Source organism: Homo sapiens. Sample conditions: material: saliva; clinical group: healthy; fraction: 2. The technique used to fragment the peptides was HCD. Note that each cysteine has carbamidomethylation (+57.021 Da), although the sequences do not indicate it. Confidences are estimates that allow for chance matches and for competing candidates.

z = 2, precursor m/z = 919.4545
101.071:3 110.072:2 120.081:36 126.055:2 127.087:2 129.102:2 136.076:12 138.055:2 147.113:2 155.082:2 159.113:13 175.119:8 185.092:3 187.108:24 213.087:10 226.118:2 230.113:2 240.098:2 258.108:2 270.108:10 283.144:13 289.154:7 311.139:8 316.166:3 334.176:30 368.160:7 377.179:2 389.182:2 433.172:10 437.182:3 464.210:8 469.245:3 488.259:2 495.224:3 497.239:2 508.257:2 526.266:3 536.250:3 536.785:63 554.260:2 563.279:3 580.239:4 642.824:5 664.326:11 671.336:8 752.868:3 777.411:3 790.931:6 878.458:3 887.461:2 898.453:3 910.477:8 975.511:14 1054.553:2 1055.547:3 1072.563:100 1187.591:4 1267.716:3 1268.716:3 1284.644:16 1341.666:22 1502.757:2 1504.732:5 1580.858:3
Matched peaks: 120.08 [F immonium] | 127.09 [internal-GP-CO] | 136.08 [Y immonium] | 155.08 [internal-GP] | 159.11 [a2] | 175.12 [y1] | 185.09 [internal-PD-CO] | 187.11 [b2] | 213.09 [internal-PD] | 270.11 [internal-GPD] | 283.14 [internal-FY-CO] | 311.14 [internal-FY] | 316.17 [b3-H2O] | 334.18 [b3] | 368.16 [internal-FYG] | 377.18 [y3] | 433.17 [internal-YGPD] | 464.21 [y4] | 469.25 [a4] | 488.26 [y9 2+] | 497.24 [b4] | 526.27 [a5] | 536.25 [b5-H2O] | 536.79 [y10 2+] | 554.26 [b5] | 563.28 [y5] | 642.82 [y12 2+] | 664.33 [y6] | 671.34 [y13 2+] | 752.87 [y14 2+] | 777.41 [y7] | 878.46 [y8] | 975.51 [y9] | 1054.55 [y10-H2O] | 1055.55 [y10-NH3] | 1072.56 [y10] | 1187.59 [y11] | 1284.64 [y12] | 1341.67 [y13] | 1504.73 [y14]
Matches:
  SVFYGPDPPTITVSSDR: near certain, 99%
PTMs: none
Elemental formula: C82H124N20O28
Calculated mass: 1836.8894 Da
Share of listed intensity explained: 87%
Bond coverage: 14 of 16
Protein match: V-set and immunoglobulin domain-containing protein 10-like (VSIG10L, Q86VR7)
Position in protein: 394-410
Taxon: Homo sapiens
Precursor neutral mass: 1836.894 Da